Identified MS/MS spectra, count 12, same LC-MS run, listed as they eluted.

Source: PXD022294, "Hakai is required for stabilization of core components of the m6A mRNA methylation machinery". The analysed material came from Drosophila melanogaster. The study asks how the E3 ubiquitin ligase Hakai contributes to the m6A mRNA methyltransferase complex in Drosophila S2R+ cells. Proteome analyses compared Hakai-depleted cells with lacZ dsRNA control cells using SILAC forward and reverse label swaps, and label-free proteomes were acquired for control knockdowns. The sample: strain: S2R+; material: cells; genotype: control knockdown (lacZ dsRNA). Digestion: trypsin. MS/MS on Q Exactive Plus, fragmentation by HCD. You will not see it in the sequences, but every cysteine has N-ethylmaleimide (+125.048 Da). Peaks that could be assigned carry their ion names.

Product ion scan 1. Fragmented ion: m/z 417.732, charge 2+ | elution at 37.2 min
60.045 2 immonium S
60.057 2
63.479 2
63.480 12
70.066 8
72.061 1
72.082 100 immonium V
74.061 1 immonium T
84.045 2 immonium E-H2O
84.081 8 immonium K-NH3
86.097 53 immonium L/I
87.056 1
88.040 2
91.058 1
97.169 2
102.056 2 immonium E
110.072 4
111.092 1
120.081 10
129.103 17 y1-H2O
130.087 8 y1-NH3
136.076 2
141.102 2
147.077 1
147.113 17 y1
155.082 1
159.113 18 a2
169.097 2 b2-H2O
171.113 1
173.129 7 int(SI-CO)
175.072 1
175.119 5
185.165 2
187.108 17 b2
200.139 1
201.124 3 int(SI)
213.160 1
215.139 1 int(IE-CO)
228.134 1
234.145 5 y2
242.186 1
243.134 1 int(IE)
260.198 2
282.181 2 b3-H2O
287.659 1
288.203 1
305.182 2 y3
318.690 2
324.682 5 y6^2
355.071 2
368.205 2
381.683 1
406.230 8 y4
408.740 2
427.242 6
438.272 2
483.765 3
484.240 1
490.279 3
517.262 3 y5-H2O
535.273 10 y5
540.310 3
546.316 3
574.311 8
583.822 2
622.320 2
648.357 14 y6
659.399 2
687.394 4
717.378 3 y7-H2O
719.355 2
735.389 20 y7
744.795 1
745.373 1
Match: VSIETASK 99%
Modified residues: none
Molecular formula: C35H63N9O14
Taxon: Drosophila melanogaster
Residues the ladder does not order: none

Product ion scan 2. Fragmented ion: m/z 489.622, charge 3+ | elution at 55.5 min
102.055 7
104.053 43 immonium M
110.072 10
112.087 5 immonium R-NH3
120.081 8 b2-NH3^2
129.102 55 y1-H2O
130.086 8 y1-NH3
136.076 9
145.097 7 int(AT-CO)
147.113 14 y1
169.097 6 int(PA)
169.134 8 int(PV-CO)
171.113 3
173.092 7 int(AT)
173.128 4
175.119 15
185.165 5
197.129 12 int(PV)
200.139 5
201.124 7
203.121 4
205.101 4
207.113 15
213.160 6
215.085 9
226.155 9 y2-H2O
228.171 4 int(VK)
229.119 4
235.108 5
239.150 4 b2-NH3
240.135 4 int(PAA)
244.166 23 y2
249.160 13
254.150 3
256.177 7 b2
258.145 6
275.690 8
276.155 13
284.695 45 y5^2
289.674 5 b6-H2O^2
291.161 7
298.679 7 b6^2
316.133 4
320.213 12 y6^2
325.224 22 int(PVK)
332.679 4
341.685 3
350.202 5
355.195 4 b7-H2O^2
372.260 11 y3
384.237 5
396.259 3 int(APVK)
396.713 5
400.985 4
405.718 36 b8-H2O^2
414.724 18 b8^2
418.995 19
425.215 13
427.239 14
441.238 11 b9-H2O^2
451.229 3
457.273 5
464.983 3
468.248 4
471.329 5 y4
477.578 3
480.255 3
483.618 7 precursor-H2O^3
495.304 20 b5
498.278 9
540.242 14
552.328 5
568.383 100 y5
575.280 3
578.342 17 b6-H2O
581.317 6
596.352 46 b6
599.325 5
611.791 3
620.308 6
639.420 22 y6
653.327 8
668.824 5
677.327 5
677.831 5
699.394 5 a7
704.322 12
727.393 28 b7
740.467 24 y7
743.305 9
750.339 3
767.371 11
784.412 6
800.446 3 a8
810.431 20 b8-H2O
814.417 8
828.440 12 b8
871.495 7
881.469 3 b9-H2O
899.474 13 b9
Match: VRPAATMTAPVKPK 99%
Modified residues: none
Molecular formula: C65H115N19O17S
Taxon: Drosophila melanogaster
Residues the ladder does not order: V1-R2, P3-A5

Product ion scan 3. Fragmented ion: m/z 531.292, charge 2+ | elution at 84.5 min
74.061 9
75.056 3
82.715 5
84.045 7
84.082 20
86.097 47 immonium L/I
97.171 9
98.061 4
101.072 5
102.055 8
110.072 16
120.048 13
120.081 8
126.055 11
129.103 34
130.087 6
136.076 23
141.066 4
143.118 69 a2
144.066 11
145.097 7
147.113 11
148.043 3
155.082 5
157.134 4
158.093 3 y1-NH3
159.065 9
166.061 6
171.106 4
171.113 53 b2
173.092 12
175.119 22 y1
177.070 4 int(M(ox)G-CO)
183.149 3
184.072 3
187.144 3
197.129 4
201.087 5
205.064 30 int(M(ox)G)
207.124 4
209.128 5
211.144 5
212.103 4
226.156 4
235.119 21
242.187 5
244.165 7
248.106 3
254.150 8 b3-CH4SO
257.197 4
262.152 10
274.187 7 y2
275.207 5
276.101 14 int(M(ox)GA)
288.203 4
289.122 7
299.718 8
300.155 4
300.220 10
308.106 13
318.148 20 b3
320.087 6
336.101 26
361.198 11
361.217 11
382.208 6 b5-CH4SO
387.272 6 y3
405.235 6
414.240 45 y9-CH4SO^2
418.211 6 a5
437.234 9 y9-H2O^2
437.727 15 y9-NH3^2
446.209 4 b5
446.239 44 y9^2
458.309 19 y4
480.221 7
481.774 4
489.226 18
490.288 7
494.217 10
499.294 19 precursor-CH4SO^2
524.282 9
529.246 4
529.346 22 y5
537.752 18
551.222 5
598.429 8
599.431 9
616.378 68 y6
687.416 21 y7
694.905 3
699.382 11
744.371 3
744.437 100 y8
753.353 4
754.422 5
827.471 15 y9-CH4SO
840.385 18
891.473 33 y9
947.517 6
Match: GIM(ox)GASAALVR 99%
Modified residues: oxidation on M3
Molecular formula: C44H80N14O14S
Taxon: Drosophila melanogaster
Residues the ladder does not order: G1-I2

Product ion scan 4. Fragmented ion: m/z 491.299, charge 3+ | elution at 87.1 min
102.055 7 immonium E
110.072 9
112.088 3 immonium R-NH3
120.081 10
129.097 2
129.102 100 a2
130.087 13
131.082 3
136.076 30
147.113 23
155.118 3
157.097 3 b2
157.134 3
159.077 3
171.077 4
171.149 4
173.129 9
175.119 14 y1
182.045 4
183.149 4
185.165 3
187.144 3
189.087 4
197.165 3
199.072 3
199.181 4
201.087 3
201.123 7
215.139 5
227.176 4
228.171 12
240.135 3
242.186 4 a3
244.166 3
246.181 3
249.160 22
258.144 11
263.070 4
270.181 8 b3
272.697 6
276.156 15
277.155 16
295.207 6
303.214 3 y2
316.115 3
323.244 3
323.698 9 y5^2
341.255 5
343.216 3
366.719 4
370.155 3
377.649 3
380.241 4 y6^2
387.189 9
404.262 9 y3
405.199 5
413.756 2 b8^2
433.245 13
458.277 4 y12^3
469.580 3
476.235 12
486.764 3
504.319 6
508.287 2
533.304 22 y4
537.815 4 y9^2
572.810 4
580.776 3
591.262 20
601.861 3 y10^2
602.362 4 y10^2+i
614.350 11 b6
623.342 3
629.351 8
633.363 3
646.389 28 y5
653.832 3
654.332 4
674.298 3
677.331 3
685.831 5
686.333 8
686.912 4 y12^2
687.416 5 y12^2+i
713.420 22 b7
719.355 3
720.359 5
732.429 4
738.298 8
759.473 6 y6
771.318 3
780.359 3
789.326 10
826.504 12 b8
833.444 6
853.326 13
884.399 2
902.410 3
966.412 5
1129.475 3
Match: VGLKSEVILETKR 99%
Modified residues: none
Molecular formula: C65H118N18O20
Taxon: Drosophila melanogaster
Residues the ladder does not order: S5-E6

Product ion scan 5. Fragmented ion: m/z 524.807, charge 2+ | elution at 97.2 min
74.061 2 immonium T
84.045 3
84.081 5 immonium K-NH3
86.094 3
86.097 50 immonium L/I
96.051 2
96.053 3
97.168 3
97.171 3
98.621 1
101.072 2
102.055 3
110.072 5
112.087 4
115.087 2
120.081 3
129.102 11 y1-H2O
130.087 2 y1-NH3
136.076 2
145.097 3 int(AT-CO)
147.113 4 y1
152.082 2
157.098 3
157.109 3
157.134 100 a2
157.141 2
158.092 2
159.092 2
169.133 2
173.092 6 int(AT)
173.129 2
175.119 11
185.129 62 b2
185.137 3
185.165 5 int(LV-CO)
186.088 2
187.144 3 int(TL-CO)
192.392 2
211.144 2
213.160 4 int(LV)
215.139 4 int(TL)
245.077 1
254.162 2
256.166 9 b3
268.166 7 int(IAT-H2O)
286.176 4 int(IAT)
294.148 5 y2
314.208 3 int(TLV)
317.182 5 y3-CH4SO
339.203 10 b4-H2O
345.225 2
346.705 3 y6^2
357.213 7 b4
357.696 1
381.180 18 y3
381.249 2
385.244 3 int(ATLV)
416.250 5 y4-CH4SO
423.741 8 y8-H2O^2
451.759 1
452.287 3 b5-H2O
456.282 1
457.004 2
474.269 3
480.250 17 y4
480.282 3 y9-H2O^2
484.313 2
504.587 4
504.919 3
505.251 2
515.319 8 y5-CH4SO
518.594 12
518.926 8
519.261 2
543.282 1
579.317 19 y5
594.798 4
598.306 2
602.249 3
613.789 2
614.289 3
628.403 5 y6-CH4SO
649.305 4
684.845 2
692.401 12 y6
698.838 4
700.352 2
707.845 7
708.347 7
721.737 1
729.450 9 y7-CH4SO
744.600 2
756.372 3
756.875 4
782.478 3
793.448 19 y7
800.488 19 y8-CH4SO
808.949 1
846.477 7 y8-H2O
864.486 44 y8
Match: AIATLVVSM(ox)K 99%
Modified residues: oxidation on M9
Molecular formula: C46H85N11O14S
Taxon: Drosophila melanogaster
Residues the ladder does not order: A1-I2

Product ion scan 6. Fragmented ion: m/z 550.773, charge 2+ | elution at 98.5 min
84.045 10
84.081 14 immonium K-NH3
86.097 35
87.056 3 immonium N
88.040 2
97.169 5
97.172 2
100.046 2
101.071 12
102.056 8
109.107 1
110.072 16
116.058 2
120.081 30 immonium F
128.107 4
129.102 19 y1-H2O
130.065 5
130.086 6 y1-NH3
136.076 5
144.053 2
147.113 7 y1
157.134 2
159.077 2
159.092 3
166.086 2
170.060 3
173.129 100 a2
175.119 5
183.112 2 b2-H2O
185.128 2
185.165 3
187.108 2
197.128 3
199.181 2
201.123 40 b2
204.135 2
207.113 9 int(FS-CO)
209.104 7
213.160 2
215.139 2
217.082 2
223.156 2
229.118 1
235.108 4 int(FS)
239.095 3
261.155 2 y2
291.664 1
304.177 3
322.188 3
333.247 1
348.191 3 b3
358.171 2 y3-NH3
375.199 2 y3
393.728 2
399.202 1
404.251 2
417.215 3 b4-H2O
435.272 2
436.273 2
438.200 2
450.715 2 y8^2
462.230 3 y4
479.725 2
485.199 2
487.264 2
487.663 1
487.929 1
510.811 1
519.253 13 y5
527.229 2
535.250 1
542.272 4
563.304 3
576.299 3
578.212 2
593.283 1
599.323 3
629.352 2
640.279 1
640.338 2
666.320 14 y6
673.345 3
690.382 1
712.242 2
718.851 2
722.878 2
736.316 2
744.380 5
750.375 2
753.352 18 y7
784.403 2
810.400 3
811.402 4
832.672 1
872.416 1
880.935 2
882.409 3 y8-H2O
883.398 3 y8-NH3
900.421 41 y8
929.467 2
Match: TVFSFGSNNK 99%
Modified residues: none
Molecular formula: C49H73N13O16
Taxon: Drosophila melanogaster
Residues the ladder does not order: T1-V2

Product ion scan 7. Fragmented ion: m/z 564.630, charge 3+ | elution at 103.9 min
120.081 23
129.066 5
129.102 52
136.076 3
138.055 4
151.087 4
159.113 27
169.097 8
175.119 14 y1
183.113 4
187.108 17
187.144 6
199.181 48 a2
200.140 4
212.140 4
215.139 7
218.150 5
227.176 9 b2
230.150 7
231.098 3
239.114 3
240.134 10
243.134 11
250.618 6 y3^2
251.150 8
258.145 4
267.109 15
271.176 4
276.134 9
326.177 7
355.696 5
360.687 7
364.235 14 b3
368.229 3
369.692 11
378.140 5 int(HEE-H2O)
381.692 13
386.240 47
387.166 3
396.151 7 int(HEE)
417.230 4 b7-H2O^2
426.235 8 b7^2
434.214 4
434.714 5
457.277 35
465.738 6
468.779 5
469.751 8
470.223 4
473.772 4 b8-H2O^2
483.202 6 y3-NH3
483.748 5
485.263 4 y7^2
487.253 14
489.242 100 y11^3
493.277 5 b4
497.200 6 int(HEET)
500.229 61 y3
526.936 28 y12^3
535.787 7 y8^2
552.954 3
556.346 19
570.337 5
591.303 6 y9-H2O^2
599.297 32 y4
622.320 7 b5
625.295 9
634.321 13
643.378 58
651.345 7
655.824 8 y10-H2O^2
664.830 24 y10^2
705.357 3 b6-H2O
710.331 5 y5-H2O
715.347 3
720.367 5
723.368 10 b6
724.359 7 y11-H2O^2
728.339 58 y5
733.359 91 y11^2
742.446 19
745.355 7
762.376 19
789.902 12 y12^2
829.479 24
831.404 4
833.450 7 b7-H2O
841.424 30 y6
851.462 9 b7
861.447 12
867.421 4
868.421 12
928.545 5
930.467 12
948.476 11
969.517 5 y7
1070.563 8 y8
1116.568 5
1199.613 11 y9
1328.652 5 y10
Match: IIHEETKIEVPCR 99%
Modified residues: only the fixed ones
Molecular formula: C74H122N20O23S
Taxon: Drosophila melanogaster
Residues the ladder does not order: P11-C12

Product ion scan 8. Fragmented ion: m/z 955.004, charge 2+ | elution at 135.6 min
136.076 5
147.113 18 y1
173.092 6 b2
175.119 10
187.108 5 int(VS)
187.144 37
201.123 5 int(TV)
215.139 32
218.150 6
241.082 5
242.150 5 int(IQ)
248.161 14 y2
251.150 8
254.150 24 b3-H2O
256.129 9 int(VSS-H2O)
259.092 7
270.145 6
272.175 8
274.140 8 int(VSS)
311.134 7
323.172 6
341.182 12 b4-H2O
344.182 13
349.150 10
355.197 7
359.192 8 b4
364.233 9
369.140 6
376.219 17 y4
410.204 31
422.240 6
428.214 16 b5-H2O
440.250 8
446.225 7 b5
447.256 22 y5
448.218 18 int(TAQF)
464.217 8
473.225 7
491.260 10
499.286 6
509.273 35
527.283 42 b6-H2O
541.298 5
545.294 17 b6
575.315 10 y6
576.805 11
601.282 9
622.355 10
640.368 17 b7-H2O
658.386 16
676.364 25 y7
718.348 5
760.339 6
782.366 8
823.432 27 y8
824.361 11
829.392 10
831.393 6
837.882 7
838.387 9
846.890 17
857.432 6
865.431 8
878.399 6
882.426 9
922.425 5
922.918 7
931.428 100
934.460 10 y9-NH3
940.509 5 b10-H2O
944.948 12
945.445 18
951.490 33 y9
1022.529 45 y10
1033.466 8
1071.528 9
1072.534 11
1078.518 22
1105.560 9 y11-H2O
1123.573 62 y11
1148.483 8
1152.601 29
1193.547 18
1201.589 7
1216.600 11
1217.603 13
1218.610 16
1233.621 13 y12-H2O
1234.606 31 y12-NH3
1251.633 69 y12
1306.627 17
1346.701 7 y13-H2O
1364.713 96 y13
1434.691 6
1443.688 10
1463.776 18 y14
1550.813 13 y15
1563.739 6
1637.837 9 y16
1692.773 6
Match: ATVSSVIQTAQFTQAGATK 99%
Modified residues: none
Molecular formula: C82H137N23O29
Taxon: Drosophila melanogaster
Residues the ladder does not order: A1-T2, G16-A17

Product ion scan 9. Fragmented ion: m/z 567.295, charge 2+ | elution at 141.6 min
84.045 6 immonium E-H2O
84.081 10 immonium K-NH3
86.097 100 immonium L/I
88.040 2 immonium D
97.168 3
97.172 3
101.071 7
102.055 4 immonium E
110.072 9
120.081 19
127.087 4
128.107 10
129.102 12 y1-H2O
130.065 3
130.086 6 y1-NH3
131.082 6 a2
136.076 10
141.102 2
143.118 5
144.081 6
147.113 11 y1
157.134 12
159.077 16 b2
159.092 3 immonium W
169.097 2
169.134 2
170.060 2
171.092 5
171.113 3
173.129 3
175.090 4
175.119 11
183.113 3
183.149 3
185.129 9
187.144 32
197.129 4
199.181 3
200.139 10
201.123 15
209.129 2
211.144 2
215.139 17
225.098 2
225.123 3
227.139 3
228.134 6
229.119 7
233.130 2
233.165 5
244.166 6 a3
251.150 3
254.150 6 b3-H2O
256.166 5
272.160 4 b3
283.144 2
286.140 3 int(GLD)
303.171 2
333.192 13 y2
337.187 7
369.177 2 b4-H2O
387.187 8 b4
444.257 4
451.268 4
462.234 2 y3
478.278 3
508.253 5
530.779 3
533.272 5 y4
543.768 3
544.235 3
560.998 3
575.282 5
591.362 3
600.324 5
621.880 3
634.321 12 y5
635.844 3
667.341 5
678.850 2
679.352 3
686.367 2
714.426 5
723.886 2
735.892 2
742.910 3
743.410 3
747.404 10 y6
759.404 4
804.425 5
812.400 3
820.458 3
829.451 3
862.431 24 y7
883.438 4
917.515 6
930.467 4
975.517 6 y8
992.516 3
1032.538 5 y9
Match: TGLDLTAEWK 99%
Modified residues: none
Molecular formula: C51H80N12O17
Residues the ladder does not order: none

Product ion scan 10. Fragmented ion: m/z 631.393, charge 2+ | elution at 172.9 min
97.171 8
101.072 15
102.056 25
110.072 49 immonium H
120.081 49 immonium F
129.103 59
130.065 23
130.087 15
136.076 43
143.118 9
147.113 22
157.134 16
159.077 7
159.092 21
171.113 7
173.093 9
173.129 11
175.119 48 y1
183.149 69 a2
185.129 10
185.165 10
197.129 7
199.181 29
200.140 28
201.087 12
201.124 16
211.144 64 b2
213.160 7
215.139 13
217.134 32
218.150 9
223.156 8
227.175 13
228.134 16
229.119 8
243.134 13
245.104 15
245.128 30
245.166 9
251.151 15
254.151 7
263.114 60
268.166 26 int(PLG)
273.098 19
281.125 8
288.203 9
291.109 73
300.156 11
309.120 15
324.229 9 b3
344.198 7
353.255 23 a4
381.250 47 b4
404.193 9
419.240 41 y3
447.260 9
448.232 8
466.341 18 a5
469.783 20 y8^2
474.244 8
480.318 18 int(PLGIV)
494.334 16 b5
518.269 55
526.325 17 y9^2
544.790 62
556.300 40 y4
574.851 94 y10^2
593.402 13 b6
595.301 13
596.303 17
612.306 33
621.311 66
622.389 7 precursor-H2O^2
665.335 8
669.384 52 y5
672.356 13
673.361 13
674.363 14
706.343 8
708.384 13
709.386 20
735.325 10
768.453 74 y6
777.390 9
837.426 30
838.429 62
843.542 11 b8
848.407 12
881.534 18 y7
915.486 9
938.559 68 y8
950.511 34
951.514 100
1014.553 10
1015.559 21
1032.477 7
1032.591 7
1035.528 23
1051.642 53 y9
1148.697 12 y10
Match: LPLGIVIHPFR 99%
Modified residues: none
Molecular formula: C62H100N16O12
Residues the ladder does not order: P9-F10

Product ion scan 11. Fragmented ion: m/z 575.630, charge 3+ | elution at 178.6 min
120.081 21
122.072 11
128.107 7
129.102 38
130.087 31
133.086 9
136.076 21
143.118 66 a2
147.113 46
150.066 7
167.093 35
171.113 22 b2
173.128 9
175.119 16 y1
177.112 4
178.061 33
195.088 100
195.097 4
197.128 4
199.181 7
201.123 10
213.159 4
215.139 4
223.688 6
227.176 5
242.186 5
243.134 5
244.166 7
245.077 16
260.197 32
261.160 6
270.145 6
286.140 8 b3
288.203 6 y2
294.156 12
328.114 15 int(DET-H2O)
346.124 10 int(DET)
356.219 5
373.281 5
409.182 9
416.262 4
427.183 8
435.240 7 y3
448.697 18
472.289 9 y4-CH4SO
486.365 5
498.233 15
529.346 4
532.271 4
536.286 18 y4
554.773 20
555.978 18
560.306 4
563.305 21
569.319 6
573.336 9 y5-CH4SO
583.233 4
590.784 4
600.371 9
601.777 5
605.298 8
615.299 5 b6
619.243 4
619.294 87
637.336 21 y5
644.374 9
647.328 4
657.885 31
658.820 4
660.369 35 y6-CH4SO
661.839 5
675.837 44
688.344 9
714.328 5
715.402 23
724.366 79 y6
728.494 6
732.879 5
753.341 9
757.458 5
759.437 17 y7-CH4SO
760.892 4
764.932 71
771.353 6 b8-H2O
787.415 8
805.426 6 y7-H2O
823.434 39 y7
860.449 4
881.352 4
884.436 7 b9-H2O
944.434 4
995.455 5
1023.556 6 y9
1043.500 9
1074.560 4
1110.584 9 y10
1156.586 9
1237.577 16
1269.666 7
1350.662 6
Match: GIDETVSSIVSTTM(ox)IR 99%
Modified residues: oxidation on M14
Molecular formula: C71H125N19O28S
Residues the ladder does not order: G1-I2, E4-V6, S8-I9
Apparently also in the isolation window: GHVDDRTDVLELLLK (3+), giving y1 147.113, b2 195.088, y2 260.197, b3 294.156, y3 373.281, b4 409.182, y4 486.365, y6 728.494, b9 995.455, b11 1237.577, b12 1350.662

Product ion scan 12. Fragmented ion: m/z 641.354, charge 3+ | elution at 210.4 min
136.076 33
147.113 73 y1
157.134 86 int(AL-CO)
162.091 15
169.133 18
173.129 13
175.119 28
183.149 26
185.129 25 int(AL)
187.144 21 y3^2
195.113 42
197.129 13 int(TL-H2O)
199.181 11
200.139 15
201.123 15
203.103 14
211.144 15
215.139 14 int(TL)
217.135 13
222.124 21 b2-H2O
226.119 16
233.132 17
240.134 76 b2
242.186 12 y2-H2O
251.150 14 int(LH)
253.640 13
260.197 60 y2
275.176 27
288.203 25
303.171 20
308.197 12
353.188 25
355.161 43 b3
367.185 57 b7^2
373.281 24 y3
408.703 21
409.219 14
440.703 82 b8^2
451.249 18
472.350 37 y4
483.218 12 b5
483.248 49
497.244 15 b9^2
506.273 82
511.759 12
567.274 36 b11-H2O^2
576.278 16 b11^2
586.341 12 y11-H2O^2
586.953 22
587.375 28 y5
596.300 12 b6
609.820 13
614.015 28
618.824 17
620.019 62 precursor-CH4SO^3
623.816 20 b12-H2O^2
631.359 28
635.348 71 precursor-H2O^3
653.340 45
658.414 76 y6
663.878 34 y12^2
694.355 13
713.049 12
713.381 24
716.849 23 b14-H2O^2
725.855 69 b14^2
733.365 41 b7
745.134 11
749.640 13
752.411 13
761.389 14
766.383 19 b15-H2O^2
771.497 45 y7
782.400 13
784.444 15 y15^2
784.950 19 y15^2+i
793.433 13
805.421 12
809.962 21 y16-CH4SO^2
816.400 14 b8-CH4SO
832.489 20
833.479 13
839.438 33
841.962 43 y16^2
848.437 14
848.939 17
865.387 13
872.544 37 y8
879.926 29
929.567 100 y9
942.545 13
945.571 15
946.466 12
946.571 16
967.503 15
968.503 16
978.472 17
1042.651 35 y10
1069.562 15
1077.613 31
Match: (pyro)-QKDGALHM(ox)IGTLADVLLK 99%
Modified residues: cyclisation to pyroglutamate on the N-terminus and oxidation on M8
Molecular formula: C85H144N22O26S
Taxon: Drosophila melanogaster
Residues the ladder does not order: Q1-K2, G4-A5